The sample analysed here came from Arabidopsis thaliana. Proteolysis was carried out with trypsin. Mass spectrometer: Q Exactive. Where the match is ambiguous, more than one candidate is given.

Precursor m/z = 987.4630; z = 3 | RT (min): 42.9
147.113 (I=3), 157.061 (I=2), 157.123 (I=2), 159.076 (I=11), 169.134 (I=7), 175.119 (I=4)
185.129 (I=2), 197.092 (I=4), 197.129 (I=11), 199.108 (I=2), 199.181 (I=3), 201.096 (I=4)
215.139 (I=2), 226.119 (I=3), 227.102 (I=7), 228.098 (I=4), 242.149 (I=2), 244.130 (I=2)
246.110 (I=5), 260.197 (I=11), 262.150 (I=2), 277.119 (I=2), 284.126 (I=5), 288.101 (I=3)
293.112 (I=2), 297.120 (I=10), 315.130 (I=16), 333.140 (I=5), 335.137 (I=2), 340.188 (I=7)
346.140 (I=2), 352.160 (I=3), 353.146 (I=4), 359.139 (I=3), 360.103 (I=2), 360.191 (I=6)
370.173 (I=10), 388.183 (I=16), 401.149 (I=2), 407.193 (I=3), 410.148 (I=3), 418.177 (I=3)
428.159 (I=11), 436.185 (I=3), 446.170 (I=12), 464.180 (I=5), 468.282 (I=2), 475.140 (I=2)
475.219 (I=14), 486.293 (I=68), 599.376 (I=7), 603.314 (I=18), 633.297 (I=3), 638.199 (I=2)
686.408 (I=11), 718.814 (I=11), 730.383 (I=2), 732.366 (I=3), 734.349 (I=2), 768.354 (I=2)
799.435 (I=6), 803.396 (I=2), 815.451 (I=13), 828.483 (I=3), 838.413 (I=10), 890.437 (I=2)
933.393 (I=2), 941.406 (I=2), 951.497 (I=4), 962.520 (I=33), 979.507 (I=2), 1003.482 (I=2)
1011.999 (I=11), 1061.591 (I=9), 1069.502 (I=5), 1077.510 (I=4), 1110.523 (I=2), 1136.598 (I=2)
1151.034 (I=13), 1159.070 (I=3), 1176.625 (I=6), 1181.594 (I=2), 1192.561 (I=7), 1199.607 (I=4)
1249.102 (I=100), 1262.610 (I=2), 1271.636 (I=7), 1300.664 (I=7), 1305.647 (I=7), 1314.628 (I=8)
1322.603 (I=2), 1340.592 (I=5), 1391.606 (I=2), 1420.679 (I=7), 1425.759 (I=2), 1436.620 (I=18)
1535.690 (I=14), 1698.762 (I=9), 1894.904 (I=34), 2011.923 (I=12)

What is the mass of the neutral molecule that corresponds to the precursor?
2959.367 Da [(m/z − 1.00728) × 3].

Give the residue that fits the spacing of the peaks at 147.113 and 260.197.
The gap is 113.084, which matches leucine or isoleucine (L/I), residue mass 113.084.

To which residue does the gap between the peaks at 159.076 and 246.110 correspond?
The match is serine (S): gap 87.034, residue mass 87.032.

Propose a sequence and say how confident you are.
SASSMPVYDKPVYDDEDVFESIPELK
Match probability: 99%

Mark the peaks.
* 147.11 = y1
* 159.08 = b2
* 169.13 = int PV-CO
* 197.13 = int PV
* 199.11 = int PE-CO
* 227.10 = int PE
* 228.10 = b3-H2O
* 244.13 = int DK
* 246.11 = b3
* 260.20 = y2
* 277.12 = int FE
* 315.13 = b4-H2O
* 333.14 = b4
* 340.19 = int IPE
* 360.10 = int DDE
* 360.19 = int PVY
* 407.19 = int YDK
* 436.19 = a5
* 446.17 = b5-H2O
* 464.18 = b5
* 468.28 = y4-H2O
* 475.22 = int PVYD
* 486.29 = y4
* 599.38 = y5
* 603.31 = int PVYDK
* 686.41 = y6
* 768.35 = y13 2+
* 815.45 = y7
* 941.41 = b17-H2O 2+
* 962.52 = y8
* 1003.48 = y17-NH3 2+
* 1012.00 = y17 2+
* 1061.59 = y9
* 1069.50 = y18 2+
* 1151.03 = y19 2+
* 1176.63 = y10
* 1249.10 = y21 2+
* 1262.61 = b12
* 1305.65 = y11
* 1314.63 = y22 2+
* 1420.68 = y12
* 1698.76 = y14
* 1894.90 = y16

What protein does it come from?
Auxilin-related protein 1 (AUXI1, Q9SU08), residues 109 to 134; number of other genes with the same peptide: 9.

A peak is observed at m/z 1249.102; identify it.
The ion y21 2+ gives the peak at m/z 1249.102; it corresponds to the last 21 residues (PVYDKPVYDDEDVFESIPELK), charge 2+.